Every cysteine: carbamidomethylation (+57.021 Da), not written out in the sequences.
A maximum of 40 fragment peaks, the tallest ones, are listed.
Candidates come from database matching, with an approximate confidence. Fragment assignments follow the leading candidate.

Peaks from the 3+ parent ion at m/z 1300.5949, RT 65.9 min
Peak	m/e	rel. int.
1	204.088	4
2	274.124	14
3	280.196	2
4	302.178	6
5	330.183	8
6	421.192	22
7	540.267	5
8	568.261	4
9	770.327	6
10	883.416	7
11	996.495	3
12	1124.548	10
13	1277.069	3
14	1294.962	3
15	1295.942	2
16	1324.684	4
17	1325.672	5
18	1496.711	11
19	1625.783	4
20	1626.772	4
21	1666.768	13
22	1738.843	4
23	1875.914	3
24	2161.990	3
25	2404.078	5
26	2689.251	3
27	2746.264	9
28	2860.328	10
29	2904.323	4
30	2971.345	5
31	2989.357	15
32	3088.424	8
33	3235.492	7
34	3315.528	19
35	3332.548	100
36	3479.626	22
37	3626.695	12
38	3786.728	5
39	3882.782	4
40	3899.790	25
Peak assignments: y6 = 770.327; y7 = 883.416; y8 = 996.495; y9 = 1124.548; y11 = 1324.684; y13 = 1496.711; y14 = 1625.783; y15 = 1738.843; y16 = 1875.914; y24 = 2689.251; y25 = 2746.264; y26 = 2860.328; y27 = 2989.357; y28 = 3088.424; y29 = 3235.492; y30 = 3332.548; y30^2 = 1666.768; y31 = 3479.626; y32 = 3626.695; y33 = 3786.728; b2 = 274.124; b3 = 421.192; b4 = 568.261; b19 = 2161.990; b21 = 2404.078; b26 = 2904.323; y27-H2O = 2971.345; y30-NH3 = 3315.528; a4 = 540.267; p = 3899.790
ID: LCFFPFVENGHSESSGQTHLEGDTVQIICNTGYR [0.99]
Modified residues: only the fixed ones
Chemical formula: C169H251N47O56S2
Error: -1.3 ppm
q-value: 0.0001
Order not fixed by the main ion series: H11-T18, G22-D23, T24-V25, C29-R34

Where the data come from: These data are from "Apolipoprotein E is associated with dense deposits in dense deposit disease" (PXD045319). The sample is from Homo sapiens. Protein cleavage by trypsin.